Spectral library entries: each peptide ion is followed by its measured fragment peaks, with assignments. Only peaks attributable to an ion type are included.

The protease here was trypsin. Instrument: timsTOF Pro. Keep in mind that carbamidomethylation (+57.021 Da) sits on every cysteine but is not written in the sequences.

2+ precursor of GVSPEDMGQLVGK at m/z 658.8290
1073.527	1000 <y10>
976.474	400 <y9>
580.783	344 <y11^2>
847.437	333 <y8>
429.158	142 <internal SPED>
601.370	141 <y6>
732.414	141 <y7>
649.812	130 <precursor-H2O^2>
571.781	116 <y11-H2O^2>
314.135	90 <internal SPE>
958.464	69 <y9-H2O>
432.152	68 <internal DMGQ>
416.284	67 <y4>
530.187	49 <internal PEDMG>
Assignment confidence: very strong, 99%

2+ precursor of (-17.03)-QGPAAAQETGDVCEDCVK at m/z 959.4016
408.186	1000 <b5>
736.327	546 <b8>
479.221	498 <b6>
1182.474	426 <y10>
810.311	401 <y6>
837.375	396 <b9>
607.282	371 <b7>
1081.429	348 <y9>
876.380	237 <b10-H2O>
951.390	218 <precursor-NH3^2 13C>
909.374	164 <y7>
337.151	158 <b4>
1311.519	138 <y11>
650.281	123 <y5>
521.235	117 <y4>
1024.411	112 <y8>
266.110	108 <b3>
1439.588	105 <y12>
950.896	99 <precursor-NH3^2>
1009.416	92 <b11>
791.324	80 <y14^2>
1512.609	76 <b15>
720.286	75 <y12^2>
406.216	71 <y3>
1510.623	68 <y13>
747.293	64 <y13-NH3^2>
711.282	57 <y12-H2O^2>
439.227	56 <internal PAAAQ>
290.081	53 <internal CE>
950.396	53 <precursor-H2O^2>
1108.499	51 <b12>
Assignment confidence: very strong, 99%

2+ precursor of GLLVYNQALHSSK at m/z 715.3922
1047.522	1000 <y9>
458.234	565 <y4>
884.458	519 <y8>
642.353	434 <y6>
1146.586	420 <y10>
571.320	302 <y5>
770.417	259 <y7>
1030.493	238 <y9-NH3>
284.195	201 <b3>
440.223	172 <y4-H2O>
321.175	170 <y3>
1259.669	132 <y11>
866.448	132 <y8-H2O>
477.211	100 <internal YNQA>
524.263	97 <y9^2>
753.392	82 <y7-NH3>
624.342	72 <y6-H2O>
383.265	63 <b4>
314.145	63 <internal NQA>
573.798	60 <y10^2>
355.267	54 <a4>
Assignment confidence: very strong, 99%

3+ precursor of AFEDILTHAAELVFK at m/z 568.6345
980.475	1000 <b9-H2O>
1015.553	638 <y9>
506.338	629 <y4>
706.415	336 <y6>
914.519	327 <y8>
457.754	245 <y8^2>
564.830	219 <y10^2>
678.883	219 <y12^2>
816.947	202 <y14^2>
927.465	185 <b8>
358.163	171 <internal EDI>
294.177	145 <y2>
777.445	145 <y7>
Assignment confidence: very strong, 99%